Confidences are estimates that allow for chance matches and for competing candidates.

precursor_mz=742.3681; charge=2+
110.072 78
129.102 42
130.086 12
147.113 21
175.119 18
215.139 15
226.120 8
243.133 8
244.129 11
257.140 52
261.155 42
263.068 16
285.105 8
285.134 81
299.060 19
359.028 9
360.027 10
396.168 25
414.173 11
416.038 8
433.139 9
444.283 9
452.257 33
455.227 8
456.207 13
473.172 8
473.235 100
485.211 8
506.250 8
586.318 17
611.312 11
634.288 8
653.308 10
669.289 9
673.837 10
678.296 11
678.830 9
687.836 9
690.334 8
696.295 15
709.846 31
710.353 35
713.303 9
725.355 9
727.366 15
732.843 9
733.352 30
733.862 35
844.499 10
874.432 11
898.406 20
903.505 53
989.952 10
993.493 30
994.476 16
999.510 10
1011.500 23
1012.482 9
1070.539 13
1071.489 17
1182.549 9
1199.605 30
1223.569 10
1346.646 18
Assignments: y_1+ +K 147.113; y_2+ +N 261.155; y_4+ +PD 473.235; y_5+ +L 586.318; y_9+ 999.510; y_10+ +A 1070.539; y_11+ +E 1199.605; y_12+ +F 1346.646; y_12++ 673.837; b_2+ +HF 285.134; b_3+ +E 414.173; b_4+ +A 485.211; b_6+ +NN 713.303; b_8+ +GK 898.406; b_9+ +L 1011.500; b_9++ 506.250; b_11+ +PD 1223.569; y_1-H2O+ 129.102; y_1-NH3+ 130.086; y_2-NH3+ 244.129; y_4-H2O+ 455.227; y_4-NH3+ 456.207; b_3-H2O+ 396.168; b_9-H2O+ 993.493; b_9-NH3+ 994.476; a_2+ 257.140; parent-H2O++ 733.352; parent-NH3++ 733.862; imm(H) 110.072
Likeliest peptide: HFEANNGKLPDNK (near certain, 99%)
Elemental formula: C64H98N20O21 | Calculated mass: 1482.7215 Da | Share of listed intensity explained: 62% | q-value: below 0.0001 | Neutral mass: 1482.722 Da

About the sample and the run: Species listed for the study: Homo sapiens and Mus musculus. Protease used: trypsin. Spectra from Q Exactive.